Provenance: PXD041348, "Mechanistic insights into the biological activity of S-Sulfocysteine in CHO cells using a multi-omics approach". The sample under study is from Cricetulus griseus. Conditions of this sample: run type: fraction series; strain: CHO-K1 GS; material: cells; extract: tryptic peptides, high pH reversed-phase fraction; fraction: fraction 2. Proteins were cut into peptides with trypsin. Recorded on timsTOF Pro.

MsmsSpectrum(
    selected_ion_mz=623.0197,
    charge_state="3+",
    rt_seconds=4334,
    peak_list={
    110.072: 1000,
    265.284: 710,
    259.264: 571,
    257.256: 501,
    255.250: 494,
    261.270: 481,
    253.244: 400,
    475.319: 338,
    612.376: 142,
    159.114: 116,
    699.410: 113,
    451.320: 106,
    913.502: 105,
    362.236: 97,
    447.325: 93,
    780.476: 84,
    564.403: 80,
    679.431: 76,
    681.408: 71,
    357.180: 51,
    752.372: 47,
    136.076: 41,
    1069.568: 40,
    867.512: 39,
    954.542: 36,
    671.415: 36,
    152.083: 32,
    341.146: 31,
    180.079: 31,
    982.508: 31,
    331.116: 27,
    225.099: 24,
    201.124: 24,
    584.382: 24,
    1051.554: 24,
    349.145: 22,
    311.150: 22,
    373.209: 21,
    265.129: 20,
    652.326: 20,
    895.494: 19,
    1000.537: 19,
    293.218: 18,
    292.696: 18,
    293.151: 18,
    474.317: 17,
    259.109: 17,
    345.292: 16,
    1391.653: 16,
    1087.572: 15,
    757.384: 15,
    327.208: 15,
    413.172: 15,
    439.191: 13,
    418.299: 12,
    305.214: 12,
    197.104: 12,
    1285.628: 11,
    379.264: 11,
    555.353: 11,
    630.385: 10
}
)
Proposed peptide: [+304.2071]-GIHSVDSSTDIK[+304.2071]
Reliability: secure, 99%
Alternative assignments: nothing close
Calculated mass: 1866.0344 Da
Share of listed intensity explained: 39%
Bond coverage: 11 of 11
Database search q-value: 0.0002
Precursor neutral mass: 1866.037 Da
Residues the ladder does not order: none
Identified fragments:
m/z 110.072: Imm-H
m/z 305.214: tag ion
m/z 362.236: b1
m/z 439.191: internal HSVD
m/z 447.325: a2
m/z 451.320: y1
m/z 475.319: b2
m/z 564.403: y2
m/z 584.382: a3
m/z 612.376: b3
m/z 652.326: b10 2+
m/z 671.415: a4
m/z 679.431: y3
m/z 699.410: b4
m/z 780.476: y4
m/z 867.512: y5
m/z 895.494: b6-H2O
m/z 913.502: b6
m/z 954.542: y6
m/z 1000.537: b7
m/z 1051.554: y7-H2O
m/z 1069.568: y7
m/z 1087.572: b8
m/z 1285.628: b10-H2O